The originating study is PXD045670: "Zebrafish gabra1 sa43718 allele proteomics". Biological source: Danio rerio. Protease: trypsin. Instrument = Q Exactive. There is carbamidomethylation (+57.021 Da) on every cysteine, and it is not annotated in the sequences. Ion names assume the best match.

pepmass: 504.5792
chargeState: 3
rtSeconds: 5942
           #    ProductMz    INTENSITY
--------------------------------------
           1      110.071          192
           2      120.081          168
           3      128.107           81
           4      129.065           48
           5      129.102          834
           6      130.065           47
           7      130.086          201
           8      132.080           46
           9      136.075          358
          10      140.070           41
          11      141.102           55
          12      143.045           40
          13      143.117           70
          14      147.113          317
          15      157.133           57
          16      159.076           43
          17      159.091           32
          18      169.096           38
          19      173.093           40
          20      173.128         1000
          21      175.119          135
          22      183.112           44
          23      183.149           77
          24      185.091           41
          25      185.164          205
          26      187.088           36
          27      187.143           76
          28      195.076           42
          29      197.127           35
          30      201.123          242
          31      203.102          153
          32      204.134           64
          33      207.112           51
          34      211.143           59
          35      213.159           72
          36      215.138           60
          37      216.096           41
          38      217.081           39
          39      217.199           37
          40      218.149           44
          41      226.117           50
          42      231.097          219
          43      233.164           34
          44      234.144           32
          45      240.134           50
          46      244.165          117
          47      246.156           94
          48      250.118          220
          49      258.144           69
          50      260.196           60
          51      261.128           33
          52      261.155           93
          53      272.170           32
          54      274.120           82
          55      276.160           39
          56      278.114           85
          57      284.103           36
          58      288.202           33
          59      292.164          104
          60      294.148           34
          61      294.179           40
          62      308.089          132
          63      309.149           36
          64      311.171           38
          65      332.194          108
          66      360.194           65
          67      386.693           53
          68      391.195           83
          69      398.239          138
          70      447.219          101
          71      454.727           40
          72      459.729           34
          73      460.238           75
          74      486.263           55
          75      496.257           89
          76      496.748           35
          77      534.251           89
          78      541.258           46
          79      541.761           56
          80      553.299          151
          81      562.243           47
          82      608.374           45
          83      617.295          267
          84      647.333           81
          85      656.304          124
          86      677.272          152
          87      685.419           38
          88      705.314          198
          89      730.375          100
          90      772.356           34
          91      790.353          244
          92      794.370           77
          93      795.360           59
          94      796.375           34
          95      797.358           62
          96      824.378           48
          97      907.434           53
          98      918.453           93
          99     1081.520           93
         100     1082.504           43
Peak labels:
147.113  y1 +K
332.194  y3 +GQ
447.219  y4 +D
562.243  y5 +D
677.272  y6 +D
790.353  y7 +I
918.453  y8 +K
459.729  y8^2
1081.520  y9 +Y
541.258  y9^2
656.304  y11^2 +TE
201.123  b2 +TV
129.102  y1-H2O
130.086  y1-NH3
258.144  y2-NH3
772.356  y7-H2O
183.112  b2-H2O
173.128  a2
136.075  imm. Y
541.761  y9^2 isotope
Rank 1: TVTEYKIDDDGQK - 0.99
Elemental formula: C64H102N16O26
Calculated mass: 1510.7151 Da
Error: +0.4 ppm
Backbone bonds with an ion: 9 of 12
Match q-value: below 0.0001
Source protein: Eukaryotic translation initiation factor 3 subunit G (eif3g, Q6DRC4)
Order taken from the database: T1-V2, T3-E4, G11-Q12